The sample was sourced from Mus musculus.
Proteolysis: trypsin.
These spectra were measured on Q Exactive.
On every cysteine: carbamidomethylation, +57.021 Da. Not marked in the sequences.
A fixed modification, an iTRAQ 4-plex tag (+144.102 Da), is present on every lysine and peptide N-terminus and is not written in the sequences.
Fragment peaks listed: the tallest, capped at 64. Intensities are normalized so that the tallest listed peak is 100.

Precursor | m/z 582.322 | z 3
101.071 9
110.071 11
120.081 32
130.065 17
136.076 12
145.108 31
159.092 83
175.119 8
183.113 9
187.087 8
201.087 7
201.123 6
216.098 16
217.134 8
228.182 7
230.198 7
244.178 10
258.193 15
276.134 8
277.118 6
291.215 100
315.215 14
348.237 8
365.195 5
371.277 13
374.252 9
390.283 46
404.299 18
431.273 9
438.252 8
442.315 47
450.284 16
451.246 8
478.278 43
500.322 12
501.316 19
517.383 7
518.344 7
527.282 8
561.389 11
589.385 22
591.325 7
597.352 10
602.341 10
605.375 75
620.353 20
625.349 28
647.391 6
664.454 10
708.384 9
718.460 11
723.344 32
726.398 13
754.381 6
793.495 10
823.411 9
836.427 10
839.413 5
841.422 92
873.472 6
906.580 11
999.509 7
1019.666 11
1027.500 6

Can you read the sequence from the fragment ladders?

Charge 3+ and m/z 582.322 put the neutral mass of the precursor at 1743.944 Da.

y ladder from the C-terminus, baseline water + proton = 19.018:
y1 291.215: +272.197 = K(+144.10)
y2 390.283: +99.068 = V
y3 518.344: +128.061 = Q
y4 605.375: +87.031 = S
y5 718.460: +113.085 = L/I
MH+ - last y ion: 1026.49 = an unresolved gap

b series, read from the N-terminus, starting from a proton (1.007):
b1 244.178: +243.171 = V with the terminal +144.10
b2 315.215: +71.037 = A
b3 478.278: +163.063 = Y
b4 625.349: +147.071 = F
b5 726.398: +101.049 = T
b6 841.422: +115.024 = D
b7 1027.500: +186.078 = W

Assigned peptide VAYFTDWISQVK, theoretical mass 1743.944 Da. The mass differences alone cannot distinguish L from I.

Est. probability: 0.99
Peak annotations:
mz,ion
291.215,y1+
841.422,b6+
159.092,imm. W
605.375,y4+
390.283,y2+
478.278,b3+
120.081,imm. F
145.108,tag ion
625.349,b4+
501.316,y3-NH3+
216.098,int(SQ)
450.284,a3+
315.215,b2+
726.398,b5+
136.076,imm. Y
718.460,y5+
597.352,a4+
244.178,b1+
708.384,b5-H2O+
823.411,b6-H2O+
101.071,imm. Q
183.113,int(IS-H2O)
999.509,a7+
518.344,y3+
1027.500,b7+
201.123,int(IS)